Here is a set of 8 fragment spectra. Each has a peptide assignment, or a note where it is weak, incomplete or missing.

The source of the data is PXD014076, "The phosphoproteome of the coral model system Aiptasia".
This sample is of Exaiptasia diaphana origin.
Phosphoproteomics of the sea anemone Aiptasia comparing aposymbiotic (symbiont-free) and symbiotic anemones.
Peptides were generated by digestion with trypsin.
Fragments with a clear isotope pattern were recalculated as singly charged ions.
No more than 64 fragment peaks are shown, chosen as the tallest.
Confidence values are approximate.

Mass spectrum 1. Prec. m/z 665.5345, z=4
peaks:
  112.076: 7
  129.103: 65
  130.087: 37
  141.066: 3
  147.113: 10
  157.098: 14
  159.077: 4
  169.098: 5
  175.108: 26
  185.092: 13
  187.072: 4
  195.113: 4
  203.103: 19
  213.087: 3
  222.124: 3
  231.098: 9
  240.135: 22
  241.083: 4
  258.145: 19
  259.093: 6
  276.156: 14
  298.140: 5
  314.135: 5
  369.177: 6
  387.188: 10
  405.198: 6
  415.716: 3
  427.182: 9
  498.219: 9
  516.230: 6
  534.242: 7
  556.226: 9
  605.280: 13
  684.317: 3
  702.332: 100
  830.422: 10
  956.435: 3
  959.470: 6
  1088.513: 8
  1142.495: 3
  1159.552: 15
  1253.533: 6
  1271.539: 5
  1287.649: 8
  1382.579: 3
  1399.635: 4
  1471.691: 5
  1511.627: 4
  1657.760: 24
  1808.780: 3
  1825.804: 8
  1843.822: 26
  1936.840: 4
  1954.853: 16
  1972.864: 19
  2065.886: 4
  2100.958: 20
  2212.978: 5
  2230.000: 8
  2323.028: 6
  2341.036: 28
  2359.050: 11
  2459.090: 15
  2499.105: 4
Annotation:
- 147.113: y1
- 276.156: y2
- 405.198: y3
- 534.242: y4
- 605.280: y5
- 702.332: y6
- 830.422: y7
- 415.716: y7++
- 959.470: y8
- 1088.513: y9
- 1159.552: y10
- 387.188: y10+++
- 1287.649: y11
- 203.103: b2
- 129.103: y1-H2O
- 130.087: y1-NH3
- 258.145: y2-H2O
- 516.230: y4-H2O
- 684.317: y6-H2O
- 1471.691: y13-H3PO4
- 1657.760: y15-H3PO4
- 1843.822: y17-H3PO4
- 1972.864: y18-H3PO4
- 2100.958: y19-H3PO4
- 2230.000: y20-H3PO4
- 2359.050: y21-H3PO4
- 185.092: b2-H2O
- 314.135: b3-H2O
- 175.108: a2
- 159.077: internal EG-CO
- 169.098: internal PA
- 187.072: internal EG
- 213.087: internal TE-H2O
- 231.098: internal TE
- 241.083: internal EE-H2O
- 259.093: internal EE
- 298.140: internal PAE
- 427.182: internal PAEE
- 556.226: internal PAEEE
Peptide candidates: {"TTEEKEGEGES[Phospho]DKAEEKPAEEEK": 0.98}
Modifications: phosphorylation on S11
Intensity explained: 75%
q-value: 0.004
Source protein: Failed axon connections protein (A0A913XQ18)
Residues: 322-344

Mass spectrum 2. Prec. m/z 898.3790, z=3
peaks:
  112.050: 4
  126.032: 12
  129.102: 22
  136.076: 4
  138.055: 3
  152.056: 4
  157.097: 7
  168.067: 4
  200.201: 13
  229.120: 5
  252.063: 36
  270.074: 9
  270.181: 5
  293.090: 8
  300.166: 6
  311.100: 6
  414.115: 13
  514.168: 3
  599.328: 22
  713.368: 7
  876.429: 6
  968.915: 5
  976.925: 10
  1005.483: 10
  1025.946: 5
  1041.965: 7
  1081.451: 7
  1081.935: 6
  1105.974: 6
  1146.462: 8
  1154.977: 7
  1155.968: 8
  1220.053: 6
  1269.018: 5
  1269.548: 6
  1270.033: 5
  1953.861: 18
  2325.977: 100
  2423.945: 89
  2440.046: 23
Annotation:
- 599.328: y5
- 300.166: y5++
- 713.368: y6
- 876.429: y7
- 1005.483: y8
- 1154.977: y18++
- 2423.945: y19
- 1269.018: y20++
- 157.097: b2
- 270.181: b3
- 976.925: y16-H3PO4++
- 1081.935: y17-NH3++
- 1105.974: y18-H3PO4++
- 1146.462: y18-NH3++
- 2325.977: y19-H3PO4
- 129.102: a2
- 229.120: internal ID
- 136.076: imm. Y
Peptide candidates: {"GVIDEEDSEEEFT[Phospho]KEYNPQAQR": 0.55, "GVIDEEDS[Phospho]EEEFTKEYNPQAQR": 0.35}
Positional isomers that this scan does not fully resolve.
Source protein: RETREG1-3/ARL6IP-like N-terminal reticulon-homology domain-containing protein (A0A913YX39)
Residues: 232-253

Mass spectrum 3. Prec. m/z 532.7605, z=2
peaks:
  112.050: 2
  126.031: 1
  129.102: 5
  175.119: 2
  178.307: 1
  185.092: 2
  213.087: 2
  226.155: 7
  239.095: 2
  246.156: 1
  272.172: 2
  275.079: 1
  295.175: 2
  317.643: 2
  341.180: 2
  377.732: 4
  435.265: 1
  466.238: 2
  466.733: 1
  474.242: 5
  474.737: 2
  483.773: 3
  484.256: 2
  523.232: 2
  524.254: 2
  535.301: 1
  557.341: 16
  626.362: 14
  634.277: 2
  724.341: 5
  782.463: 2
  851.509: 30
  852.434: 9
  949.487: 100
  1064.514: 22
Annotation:
- 175.119: y1
- 246.156: y2
- 557.341: y5
- 724.341: y6
- 852.434: y7
- 949.487: y8
- 213.087: b2
- 341.180: b3
- 626.362: y6-H3PO4
- 377.732: y7-H3PO4++
- 851.509: y8-H3PO4
- 466.238: y8-H2O++
- 466.733: y8-NH3++
- 185.092: a2
- 483.773: precursor-H3PO4++
- 1064.514: precursor
- 226.155: internal PK
Peptide candidates: {"DPKS[Phospho]PTLAR": 0.99}
Modifications: phosphorylation on S4
Intensity explained: 86%
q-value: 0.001

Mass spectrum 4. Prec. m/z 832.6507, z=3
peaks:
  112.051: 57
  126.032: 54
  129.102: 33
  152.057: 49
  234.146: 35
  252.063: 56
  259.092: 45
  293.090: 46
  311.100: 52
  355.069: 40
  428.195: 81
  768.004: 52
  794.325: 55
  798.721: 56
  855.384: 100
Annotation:
- 234.146: y2
- 855.384: y7
- 428.195: y7++
- 129.102: y1-H2O
Peptide candidates: {"KES[Phospho]FS[Phospho]VSDVEDEEPEHEESK": 0.20, "KESFS[Phospho]VS[Phospho]DVEDEEPEHEESK": 0.20, "KES[Phospho]FSVS[Phospho]DVEDEEPEHEESK": 0.15}
Positional isomers that this scan does not fully resolve.

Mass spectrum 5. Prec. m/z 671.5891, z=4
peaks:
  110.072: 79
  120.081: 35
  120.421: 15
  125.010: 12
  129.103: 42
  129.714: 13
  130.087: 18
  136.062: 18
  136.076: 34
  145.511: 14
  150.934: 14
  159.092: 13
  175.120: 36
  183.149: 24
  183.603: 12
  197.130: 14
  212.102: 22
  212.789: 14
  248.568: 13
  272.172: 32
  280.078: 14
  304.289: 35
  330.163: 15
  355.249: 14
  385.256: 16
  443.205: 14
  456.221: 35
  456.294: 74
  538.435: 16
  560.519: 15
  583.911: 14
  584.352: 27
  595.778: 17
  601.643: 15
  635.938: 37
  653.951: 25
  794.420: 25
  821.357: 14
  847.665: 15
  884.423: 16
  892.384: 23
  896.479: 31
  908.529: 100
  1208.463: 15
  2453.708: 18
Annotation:
- 175.120: y1
- 272.172: y2
- 385.256: y3
- 456.294: y4
- 584.352: y5
- 908.529: y8
- 896.479: y17++
- 821.357: b7
- 892.384: b8
- 456.221: b4-H3PO4
- 794.420: b8-H3PO4
- 212.102: internal PN
- 443.205: internal TFGH
- 110.072: imm. H
- 120.081: imm. F
Peptide candidates: {"ERTS[Phospho]PLGAPGSTFGHSLPNLQAIPR": 0.80, "ERT[Phospho]SPLGAPGSTFGHSLPNLQAIPR": 0.10}
Positional isomers that this scan does not fully resolve.
Source protein: Histone deacetylase (A0A913YBR8)
Residues: 318-342

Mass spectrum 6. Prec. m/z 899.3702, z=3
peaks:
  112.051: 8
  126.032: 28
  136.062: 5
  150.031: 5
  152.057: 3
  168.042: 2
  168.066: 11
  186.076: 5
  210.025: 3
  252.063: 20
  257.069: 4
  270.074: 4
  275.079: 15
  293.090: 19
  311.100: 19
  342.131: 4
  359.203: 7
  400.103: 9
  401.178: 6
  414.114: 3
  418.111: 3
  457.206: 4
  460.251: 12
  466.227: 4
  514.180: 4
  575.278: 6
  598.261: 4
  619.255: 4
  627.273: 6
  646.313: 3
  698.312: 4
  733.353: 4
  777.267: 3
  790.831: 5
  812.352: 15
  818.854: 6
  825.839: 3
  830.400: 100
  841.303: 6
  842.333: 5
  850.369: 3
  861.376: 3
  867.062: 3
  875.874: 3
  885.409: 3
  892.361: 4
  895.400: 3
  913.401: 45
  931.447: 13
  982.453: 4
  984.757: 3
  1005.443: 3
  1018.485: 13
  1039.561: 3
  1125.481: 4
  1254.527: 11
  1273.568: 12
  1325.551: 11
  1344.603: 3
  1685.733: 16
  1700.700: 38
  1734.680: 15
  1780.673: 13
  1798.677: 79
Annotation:
- 359.203: y3
- 460.251: y4
- 575.278: y5
- 646.313: y6
- 733.353: y7
- 830.400: y8
- 931.447: y9
- 466.227: y9++
- 1018.485: y10
- 892.361: y17++
- 401.178: b3
- 627.273: b5
- 698.312: b6
- 812.352: b7
- 913.401: b8
- 457.206: b8++
- 1125.481: b10
- 1254.527: b11
- 1325.551: b12
- 1273.568: y13-H3PO4
- 1344.603: y14-H3PO4
- 1685.733: y17-H3PO4
- 619.255: b11-NH3++
- 790.831: b15-H3PO4++
- 885.409: a8
- 342.131: internal DEP
Peptide candidates: {"RDEPEANTPDEAGS[Phospho]ESTPSADTPSR": 0.99}
Modifications: phosphorylation on S14
Intensity explained: 46%
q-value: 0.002
Source protein: PRKC apoptosis WT1 regulator protein (A0A913XDH6)
Residues: 78-102

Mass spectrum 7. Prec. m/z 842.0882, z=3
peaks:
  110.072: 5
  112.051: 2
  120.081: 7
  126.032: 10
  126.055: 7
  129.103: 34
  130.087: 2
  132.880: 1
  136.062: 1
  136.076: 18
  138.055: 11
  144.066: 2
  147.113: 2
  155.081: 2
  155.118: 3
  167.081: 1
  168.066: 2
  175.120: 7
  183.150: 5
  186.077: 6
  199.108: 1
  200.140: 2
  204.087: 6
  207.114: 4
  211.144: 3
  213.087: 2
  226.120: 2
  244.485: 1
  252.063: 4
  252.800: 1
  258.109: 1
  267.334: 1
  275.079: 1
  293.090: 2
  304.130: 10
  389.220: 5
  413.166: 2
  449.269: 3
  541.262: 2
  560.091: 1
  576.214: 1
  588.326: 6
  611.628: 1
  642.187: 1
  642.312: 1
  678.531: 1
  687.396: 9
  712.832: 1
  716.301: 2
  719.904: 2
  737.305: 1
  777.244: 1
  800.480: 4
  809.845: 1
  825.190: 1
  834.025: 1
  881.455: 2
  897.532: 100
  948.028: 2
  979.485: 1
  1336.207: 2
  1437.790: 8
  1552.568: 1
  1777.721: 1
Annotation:
- 175.120: y1
- 588.326: y4
- 687.396: y5
- 800.480: y6
- 897.532: y7
- 449.269: y7++
- 1437.790: y12
- 948.028: y16++
- 304.130: b3-H3PO4
- 207.114: a2
- 183.150: internal PL-CO
- 199.108: internal TP
- 200.140: internal AK
- 211.144: internal PL
- 213.087: internal PD
- 413.166: internal PDEA
- 541.262: internal PDEAK
- 136.076: imm. Y
Peptide candidates: {"AYS[Phospho]LDLDKTPDEAKPLVWQVR": 0.70, "AYSLDLDKT[Phospho]PDEAKPLVWQVR": 0.10, "AY[Phospho]SLDLDKTPDEAKPLVWQVR": 0.10}
Positional isomers that this scan does not fully resolve.
Source protein: Uncharacterized protein (A0A913X7T8)
Residues: 546-566

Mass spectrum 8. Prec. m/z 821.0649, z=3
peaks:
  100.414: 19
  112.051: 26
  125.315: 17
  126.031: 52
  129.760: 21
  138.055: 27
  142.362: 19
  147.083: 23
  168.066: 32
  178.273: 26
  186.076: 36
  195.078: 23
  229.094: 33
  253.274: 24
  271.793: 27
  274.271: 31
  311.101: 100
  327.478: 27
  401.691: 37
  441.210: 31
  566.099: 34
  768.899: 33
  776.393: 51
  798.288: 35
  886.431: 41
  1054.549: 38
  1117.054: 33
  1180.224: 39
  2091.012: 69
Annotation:
- 776.393: y8
- 886.431: y21++
- 2091.012: y23
- 1117.054: y25++
- 229.094: b3
- 1054.549: b11
Peptide candidates: {"NGGAAYRPPVASTGGGSGGASSAGAQQK": 0.60}